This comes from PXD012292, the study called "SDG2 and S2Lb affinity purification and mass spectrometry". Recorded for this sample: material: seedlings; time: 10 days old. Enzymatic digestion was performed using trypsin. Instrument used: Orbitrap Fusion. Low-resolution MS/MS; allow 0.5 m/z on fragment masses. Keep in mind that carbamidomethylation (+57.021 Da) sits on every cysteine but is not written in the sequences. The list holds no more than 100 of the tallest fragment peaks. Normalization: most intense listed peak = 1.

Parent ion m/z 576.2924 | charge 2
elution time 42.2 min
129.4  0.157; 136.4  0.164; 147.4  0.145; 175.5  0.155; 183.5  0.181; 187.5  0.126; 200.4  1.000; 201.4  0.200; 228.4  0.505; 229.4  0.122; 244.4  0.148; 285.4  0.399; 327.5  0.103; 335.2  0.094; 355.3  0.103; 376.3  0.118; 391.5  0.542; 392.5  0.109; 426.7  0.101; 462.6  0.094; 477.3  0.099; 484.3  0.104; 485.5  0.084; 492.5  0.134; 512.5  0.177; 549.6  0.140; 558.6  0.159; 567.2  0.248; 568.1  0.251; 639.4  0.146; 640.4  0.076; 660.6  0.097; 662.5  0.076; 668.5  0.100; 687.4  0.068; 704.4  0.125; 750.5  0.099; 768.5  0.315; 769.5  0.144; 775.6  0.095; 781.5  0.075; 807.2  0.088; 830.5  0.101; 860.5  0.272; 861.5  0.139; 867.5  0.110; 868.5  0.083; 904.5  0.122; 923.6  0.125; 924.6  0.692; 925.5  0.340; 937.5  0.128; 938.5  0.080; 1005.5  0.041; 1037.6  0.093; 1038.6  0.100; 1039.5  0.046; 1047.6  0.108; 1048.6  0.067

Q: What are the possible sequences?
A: NLGVEFTPM(ox)K [99%]

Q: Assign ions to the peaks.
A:
ion	m/z
a2	200.4
y8	924.6
y3	391.5
b2	228.4
b3	285.4
y8 iso1	925.5
y6	768.5
y5	639.4
y1	147.4
y6 iso1	769.5
y4	492.5
y7	867.5
y3 iso1	392.5
b6	660.6
y9	1037.6
y5 iso1	640.4
b9	1005.5

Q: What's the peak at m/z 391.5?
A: Peak m/z 391.5 -> y3: the last 3 residues (PMK), charge 1+.